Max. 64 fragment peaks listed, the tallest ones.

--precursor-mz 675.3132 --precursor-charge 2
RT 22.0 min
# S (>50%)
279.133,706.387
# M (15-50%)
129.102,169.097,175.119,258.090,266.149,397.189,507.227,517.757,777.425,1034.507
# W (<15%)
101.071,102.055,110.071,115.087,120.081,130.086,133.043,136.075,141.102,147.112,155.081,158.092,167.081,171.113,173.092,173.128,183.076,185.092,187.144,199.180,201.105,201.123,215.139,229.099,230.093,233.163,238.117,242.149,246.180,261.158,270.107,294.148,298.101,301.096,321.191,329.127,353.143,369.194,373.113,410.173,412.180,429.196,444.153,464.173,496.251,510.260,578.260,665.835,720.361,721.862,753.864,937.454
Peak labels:
- 102.055: a1
- 133.043: imm C(cam)
- 136.075: imm Y
- 158.092: y1-NH3
- 173.092: a2
- 175.119: y1
- 183.076: b2-H2O
- 298.101: b3-H2O
- 329.127: internal-PC[Carbamidomethyl]A
- 444.153: internal-ADPC[Carbamidomethyl]
- 496.251: y4
- 517.757: y9^2+
- 706.387: y6
- 777.425: y7
- 937.454: y8
- 1034.507: y9
Suggested sequence: EADPC[Carbamidomethyl]APISAYR
Estimated probability: 0.99
Close rivals: none in contention
Modified residues: carbamidomethylation on C5
Molecular formula: C57H88N16O20S
Precursor mass error: +2.7 ppm
Matched intensity: 34%
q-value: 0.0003
Measured neutral mass: 1348.612 Da
Stretches of unproven order: E1-D3, P7-I8, S9-Y11

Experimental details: The specimen is from Arabidopsis thaliana. The study looks for proteins that interact with QQS in Arabidopsis anthers at flower stages 12-15. Anthers from plants overexpressing tagged QQS (35S:QQS-Flag or 35S:QQS-GFP) and from wild type were immunoprecipitated with anti-FLAG or anti-GFP and analysed by MS. Wild type serves as the background control for each tag. Sample details: material: anthers; time: flower stage 12-15; genotype: wild type; extract: anti-FLAG immunoprecipitation. Protease for the digest: trypsin. Instrument and fragmentation method: LTQ, HCD.